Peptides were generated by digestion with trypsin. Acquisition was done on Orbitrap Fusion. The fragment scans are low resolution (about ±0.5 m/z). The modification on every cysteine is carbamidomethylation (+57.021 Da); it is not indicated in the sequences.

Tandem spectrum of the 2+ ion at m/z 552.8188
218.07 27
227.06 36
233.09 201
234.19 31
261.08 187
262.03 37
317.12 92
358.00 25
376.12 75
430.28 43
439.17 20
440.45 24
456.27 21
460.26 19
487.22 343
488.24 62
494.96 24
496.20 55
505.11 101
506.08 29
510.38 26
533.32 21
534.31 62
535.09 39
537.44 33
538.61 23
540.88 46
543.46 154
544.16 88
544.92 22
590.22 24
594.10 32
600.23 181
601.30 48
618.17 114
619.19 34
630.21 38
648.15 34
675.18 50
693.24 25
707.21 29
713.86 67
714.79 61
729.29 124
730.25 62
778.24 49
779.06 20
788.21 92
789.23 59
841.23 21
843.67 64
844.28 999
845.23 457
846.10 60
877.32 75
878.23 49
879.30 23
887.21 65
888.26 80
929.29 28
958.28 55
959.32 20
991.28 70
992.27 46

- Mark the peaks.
  218.07 y2 +AK, 317.12 y3 +V, 430.28 y4 +I, 487.22 y5 +G, 600.23 y6 +L, 729.29 y7 +E, 844.28 y8 +D, 261.08 b2 +LF, 376.12 b3 +D, 505.11 b4 +E, 618.17 b5 +L, 675.18 b6 +G, 788.21 b7 +I, 358.00 b3-H2O, 233.09 a2, 590.22 a5, 543.46 p-H2O²⁺, 488.24 y5 M+1, 506.08 b4 M+1, 601.30 y6 M+1, 619.19 b5 M+1, 730.25 y7 M+1, 789.23 b7 M+1, 845.23 y8 M+1

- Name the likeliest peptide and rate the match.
  LFDELGIVAK - 99%

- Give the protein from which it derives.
  isopentenyl-diphosphate Delta-isomerase (KP509_06G084900, A0A8T2UIG0), residues 115 to 124.

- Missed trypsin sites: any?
  None.